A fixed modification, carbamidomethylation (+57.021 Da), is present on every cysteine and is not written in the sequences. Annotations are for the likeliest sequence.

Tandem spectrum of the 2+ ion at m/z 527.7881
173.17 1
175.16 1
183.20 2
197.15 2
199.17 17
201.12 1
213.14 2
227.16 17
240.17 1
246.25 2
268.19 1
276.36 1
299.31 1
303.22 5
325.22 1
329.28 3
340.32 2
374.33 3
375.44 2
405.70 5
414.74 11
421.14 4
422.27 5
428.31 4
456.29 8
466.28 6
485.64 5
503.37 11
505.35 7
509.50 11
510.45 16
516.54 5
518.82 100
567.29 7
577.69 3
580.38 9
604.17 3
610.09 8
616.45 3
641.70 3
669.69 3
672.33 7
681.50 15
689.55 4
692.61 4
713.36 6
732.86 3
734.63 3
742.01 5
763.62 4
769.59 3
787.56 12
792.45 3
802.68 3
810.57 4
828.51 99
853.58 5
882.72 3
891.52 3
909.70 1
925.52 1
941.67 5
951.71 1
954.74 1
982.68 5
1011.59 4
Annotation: y_1 +R at 175.16 | y_2 +A at 246.25 | y_3 +G at 303.22 | y_4 +Y at 466.28 | y_5 +N at 580.38 | y_6 +T at 681.50 | y_7 +F at 828.51 | y_7(2+) at 414.74 | y_8 +I at 941.67 | b_2 +II at 227.16 | b_3 +F at 374.33 | b_7-NH3 at 792.45 | a_2 at 199.17 | parent-H2O(2+) at 518.82
Ranked matches:
1. IIFTNYGAR, 0.99
Mods: none; Molecular formula: C49H75N13O13; Error: +0.9 ppm; Matched intensity: 58%; Bonds covered: 8 of 8; Protein match: Aldose 1-epimerase (NWMN_2239, A0A0H3KIG5); Organism: Staphylococcus aureus; Residues whose order the peaks leave open: none

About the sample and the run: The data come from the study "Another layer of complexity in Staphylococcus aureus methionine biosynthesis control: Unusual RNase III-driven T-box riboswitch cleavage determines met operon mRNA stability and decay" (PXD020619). The specimen is from Staphylococcus aureus subsp. aureus str. Newman. Recorded for this sample: strain: Newman; material: cells; medium: chemically defined medium without methionine; treatment: methionine addition after methionine deprivation; dose: 10 mM methionine. Proteins were subjected to digestion with trypsin. Fragment masses are of low resolution, good to about 0.5 m/z.